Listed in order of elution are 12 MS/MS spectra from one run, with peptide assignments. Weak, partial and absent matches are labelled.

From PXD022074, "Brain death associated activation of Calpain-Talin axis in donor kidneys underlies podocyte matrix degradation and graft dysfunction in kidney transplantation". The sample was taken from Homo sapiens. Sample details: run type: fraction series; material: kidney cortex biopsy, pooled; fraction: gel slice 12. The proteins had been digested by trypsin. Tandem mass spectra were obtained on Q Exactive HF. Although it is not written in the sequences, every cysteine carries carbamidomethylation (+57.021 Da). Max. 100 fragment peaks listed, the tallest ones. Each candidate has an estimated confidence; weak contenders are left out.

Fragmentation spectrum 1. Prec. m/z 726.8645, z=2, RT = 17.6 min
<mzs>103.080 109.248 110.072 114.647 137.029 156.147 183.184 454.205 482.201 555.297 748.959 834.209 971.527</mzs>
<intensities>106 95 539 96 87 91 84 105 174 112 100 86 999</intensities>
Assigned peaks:
ion	m/z
y9	971.527
b4	482.201
a4	454.205
H immonium	110.072
Best candidate: SQEHPASQTSKPR (confidence 60%)

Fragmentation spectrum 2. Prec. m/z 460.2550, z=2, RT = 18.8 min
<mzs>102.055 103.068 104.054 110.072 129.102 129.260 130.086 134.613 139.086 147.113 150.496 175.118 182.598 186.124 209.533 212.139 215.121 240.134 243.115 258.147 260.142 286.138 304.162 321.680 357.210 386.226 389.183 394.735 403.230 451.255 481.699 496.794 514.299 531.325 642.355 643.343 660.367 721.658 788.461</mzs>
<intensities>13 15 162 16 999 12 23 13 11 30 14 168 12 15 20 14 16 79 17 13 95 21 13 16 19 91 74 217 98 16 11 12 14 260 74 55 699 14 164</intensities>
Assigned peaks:
ion	m/z
y1	175.118
y2	304.162
y3	403.230
y4	531.325
y5	660.367
y6	788.461
y6^2	394.735
b2	260.142
b3	389.183
y4-NH3	514.299
y5-H2O	642.355
y5-NH3	643.343
y5-H2O^2	321.680
b2-NH3	243.115
internal EKV	357.210
E immonium	102.055
M immonium	104.054
Best candidate: MKEKVER (confidence 99%)

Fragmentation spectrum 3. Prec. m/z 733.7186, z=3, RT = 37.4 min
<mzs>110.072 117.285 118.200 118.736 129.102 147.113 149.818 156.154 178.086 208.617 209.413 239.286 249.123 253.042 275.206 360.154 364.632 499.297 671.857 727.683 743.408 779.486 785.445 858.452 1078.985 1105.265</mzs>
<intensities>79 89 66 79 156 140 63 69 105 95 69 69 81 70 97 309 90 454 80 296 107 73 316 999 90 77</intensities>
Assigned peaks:
ion	m/z
y1	147.113
y2	275.206
y7	785.445
b5	499.297
b7	743.408
b8	858.452
y1-H2O	129.102
internal PFD	360.154
Best candidate: RVVGSPFDPTTEQGPQIDKK (confidence 90%)

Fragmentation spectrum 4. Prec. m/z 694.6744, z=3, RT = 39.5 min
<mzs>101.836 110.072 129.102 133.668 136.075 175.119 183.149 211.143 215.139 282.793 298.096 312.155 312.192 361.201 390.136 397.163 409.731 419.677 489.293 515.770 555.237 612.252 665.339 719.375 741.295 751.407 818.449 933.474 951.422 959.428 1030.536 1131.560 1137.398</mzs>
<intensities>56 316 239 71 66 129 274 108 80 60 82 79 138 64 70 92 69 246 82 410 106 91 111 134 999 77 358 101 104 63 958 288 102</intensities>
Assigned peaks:
ion	m/z
y1	175.119
y2	361.201
y3	489.293
y5	719.375
y6	818.449
y6^2	409.731
y7	933.474
y8	1030.536
y8^2	515.770
y9	1131.560
b2	298.096
b3	397.163
b5	555.237
b6	612.252
b7	741.295
b8^2	419.677
b9	951.422
internal PI-CO	183.149
internal PI	211.143
internal IT	215.139
internal PDV	312.155
internal PIT	312.192
H immonium	110.072
Best candidate: HCVSAGEPITPDVTEKWR (confidence 99%)

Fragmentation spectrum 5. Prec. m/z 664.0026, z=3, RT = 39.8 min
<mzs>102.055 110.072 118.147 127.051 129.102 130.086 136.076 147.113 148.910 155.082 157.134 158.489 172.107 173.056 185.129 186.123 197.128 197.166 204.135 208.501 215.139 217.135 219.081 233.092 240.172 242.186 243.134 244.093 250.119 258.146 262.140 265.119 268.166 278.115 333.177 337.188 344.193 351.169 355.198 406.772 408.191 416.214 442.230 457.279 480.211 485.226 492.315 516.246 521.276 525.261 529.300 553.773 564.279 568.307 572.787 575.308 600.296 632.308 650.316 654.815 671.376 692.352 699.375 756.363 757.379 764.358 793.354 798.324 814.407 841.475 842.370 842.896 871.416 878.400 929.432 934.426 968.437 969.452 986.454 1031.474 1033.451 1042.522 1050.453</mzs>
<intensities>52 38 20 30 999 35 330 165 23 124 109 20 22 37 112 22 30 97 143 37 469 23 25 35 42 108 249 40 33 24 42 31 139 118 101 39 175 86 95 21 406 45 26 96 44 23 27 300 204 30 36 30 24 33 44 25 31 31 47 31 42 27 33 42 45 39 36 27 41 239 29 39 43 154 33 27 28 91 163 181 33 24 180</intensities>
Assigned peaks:
ion	m/z
y1	147.113
y2	204.135
y3	351.169
y4	408.191
y5	521.276
y6	650.316
y7	764.358
y9	878.400
y11	1050.453
b2	242.186
b9	841.475
y1-H2O	129.102
y1-NH3	130.086
y2-H2O	186.123
y4-CH4SO	344.193
y5-CH4SO	457.279
y6-H2O	632.308
y8-CH4SO	757.379
y9-CH4SO	814.407
y10-CH4SO	929.432
y11-CH4SO	986.454
b5-NH3	492.315
internal GIS	258.146
internal IPG	268.166
internal PGIS	355.198
internal PGISS	442.230
E immonium	102.055
Best candidate: KIPGISSTGVGDGGNELGM[Oxidation]GK (confidence 99%)

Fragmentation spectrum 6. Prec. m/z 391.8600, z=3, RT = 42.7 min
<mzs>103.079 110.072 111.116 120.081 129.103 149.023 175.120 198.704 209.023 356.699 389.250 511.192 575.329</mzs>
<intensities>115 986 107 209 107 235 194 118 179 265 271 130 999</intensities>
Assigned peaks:
ion	m/z
y1	175.120
b3	389.250
b5	575.329
F immonium	120.081
Best candidate: KFIADCYTR (confidence 75%)

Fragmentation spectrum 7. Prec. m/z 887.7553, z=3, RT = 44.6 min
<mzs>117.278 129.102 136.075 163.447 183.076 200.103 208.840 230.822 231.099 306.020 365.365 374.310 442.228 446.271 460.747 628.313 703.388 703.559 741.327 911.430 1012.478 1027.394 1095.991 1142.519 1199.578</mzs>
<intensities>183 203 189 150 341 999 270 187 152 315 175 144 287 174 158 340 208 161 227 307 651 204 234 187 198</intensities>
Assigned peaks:
ion	m/z
y6	741.327
y8	911.430
y9	1012.478
y19^2	1095.991
b2	200.103
y1-H2O	129.102
b2-NH3	183.076
internal TE	231.099
Y immonium	136.075
Best candidate: AQTGLDIRESYGQTETGLTCM[Oxidation]VSK (confidence 60%)

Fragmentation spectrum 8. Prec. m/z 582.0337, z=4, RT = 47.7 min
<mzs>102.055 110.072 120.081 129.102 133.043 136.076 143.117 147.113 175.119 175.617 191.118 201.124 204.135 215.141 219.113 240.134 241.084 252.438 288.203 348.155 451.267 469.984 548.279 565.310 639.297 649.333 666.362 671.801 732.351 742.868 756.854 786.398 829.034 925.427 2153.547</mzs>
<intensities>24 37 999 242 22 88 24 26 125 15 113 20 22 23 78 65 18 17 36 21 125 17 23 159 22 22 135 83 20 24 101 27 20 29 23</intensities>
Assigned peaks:
ion	m/z
y1	175.119
y2	288.203
y3	451.267
y4	565.310
y5	666.362
y13^2	786.398
b2	219.113
b3	348.155
b11^2	671.801
b13^2	756.854
y4-NH3	548.279
y5-NH3	649.333
a2	191.118
E immonium	102.055
F immonium	120.081
Y immonium	136.076
Best candidate: FAEKYDSDRTELGFTNYIR (confidence 99%)

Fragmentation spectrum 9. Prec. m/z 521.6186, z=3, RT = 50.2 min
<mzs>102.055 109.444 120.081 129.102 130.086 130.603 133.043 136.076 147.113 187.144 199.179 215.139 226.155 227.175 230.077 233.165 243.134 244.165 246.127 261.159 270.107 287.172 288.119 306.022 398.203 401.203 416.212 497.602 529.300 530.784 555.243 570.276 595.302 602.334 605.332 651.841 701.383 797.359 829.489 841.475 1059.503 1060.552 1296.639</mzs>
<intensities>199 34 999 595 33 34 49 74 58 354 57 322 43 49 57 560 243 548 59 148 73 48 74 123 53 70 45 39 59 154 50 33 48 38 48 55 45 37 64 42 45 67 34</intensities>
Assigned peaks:
ion	m/z
y1	147.113
y2	244.165
y5	602.334
y7	829.489
y9	1060.552
y9^2	530.784
y10^2	595.302
y11^2	651.841
b2	261.159
y1-H2O	129.102
y1-NH3	130.086
y2-H2O	226.155
a2	233.165
internal LL-CO	199.179
internal LE-CO	215.139
internal LL	227.175
internal LE	243.134
E immonium	102.055
F immonium	120.081
C(cam) immonium	133.043
Best candidate: FLLEACKVNPFPK (confidence 99%)

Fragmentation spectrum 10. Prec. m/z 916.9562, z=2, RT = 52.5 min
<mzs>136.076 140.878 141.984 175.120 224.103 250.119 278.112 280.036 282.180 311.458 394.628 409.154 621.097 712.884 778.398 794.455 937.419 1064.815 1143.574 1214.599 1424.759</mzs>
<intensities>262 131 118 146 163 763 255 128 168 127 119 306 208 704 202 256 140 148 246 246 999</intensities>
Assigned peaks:
ion	m/z
y1	175.120
y7	794.455
y10	1143.574
y11	1214.599
y13	1424.759
y13^2	712.884
y14^2	778.398
b2	278.112
b3	409.154
a2	250.119
internal PLA	282.180
Y immonium	136.076
Best candidate: NYMPLAFSDKYGLGTR (confidence 90%)

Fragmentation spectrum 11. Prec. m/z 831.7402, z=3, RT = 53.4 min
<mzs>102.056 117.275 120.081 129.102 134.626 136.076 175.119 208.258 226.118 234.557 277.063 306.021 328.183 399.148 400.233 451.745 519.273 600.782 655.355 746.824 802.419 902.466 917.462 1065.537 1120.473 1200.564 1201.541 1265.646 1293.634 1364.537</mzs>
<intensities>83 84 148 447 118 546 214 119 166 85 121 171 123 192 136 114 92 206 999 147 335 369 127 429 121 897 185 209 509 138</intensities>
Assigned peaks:
ion	m/z
y1	175.119
y3	400.233
y6	655.355
y6^2	328.183
y7	802.419
y8	917.462
y11	1200.564
y11^2	600.782
b7	902.466
b7^2	451.745
b8	1065.537
b10	1293.634
a10	1265.646
internal PQ	226.118
internal PGED	399.148
E immonium	102.056
F immonium	120.081
Y immonium	136.076
Best candidate: LIRDFQEYVEPGEDFPASPQR (confidence 90%)

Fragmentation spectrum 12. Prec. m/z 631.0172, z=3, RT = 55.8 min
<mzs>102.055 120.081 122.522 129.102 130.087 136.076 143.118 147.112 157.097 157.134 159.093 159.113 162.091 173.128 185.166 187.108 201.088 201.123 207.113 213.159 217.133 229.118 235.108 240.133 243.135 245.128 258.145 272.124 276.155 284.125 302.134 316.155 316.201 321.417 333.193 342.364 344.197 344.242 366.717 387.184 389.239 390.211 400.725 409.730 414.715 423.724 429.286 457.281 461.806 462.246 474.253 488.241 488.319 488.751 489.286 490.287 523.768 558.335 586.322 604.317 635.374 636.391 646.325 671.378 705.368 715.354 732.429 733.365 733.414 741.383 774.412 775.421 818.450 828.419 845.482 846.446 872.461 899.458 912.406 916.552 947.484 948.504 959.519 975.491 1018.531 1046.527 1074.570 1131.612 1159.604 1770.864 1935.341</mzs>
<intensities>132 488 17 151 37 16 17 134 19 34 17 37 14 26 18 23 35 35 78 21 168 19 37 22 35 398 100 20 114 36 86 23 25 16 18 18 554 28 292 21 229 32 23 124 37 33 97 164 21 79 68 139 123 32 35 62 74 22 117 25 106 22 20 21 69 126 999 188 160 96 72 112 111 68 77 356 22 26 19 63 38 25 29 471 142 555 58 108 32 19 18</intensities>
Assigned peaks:
ion	m/z
y1	147.112
y2	276.155
y3	389.239
y5	635.374
y6	732.429
y6^2	366.717
y8	916.552
b2	235.108
b4	462.246
b6	646.325
b7	733.365
b8	846.446
b8^2	423.724
b9	975.491
b9^2	488.241
b10	1046.527
b10^2	523.768
b11	1159.604
y1-H2O	129.102
y1-NH3	130.087
y2-H2O	258.145
b7-H2O	715.354
a2	207.113
a7	705.368
a8	818.450
a10	1018.531
a11	1131.612
internal SI-CO	173.128
internal VI-CO	185.166
internal EA	201.088
internal SI	201.123
internal VI	213.159
internal PF-CO	217.133
internal IE	243.135
internal PF	245.128
internal PSS	272.124
internal PFV	344.197
internal IPFV	457.281
internal PFVIE	586.322
E immonium	102.055
F immonium	120.081
Best candidate: FSARPSSIEAIPFVIEK (confidence 99%)